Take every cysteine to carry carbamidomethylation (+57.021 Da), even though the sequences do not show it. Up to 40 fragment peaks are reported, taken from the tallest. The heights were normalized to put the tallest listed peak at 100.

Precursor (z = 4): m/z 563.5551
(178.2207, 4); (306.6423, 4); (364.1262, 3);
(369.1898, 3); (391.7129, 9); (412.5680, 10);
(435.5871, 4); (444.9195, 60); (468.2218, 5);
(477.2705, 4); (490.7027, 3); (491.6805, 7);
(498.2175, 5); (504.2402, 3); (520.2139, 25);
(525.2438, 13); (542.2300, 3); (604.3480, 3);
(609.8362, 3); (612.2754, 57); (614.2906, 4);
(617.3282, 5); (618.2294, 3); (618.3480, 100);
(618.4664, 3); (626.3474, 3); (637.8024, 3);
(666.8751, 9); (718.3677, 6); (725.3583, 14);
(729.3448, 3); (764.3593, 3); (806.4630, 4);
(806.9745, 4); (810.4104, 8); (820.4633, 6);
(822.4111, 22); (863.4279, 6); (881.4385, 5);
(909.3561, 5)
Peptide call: none found
Precursor neutral mass: 2250.191 Da

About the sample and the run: The sample comes from Macaca mulatta. Sample details: material: depleted plasma; health: cortical injury of primary motor cortex; time: 14 days after injury (before second infusion). Digestion: trypsin. Measured on Orbitrap Fusion Lumos (HCD).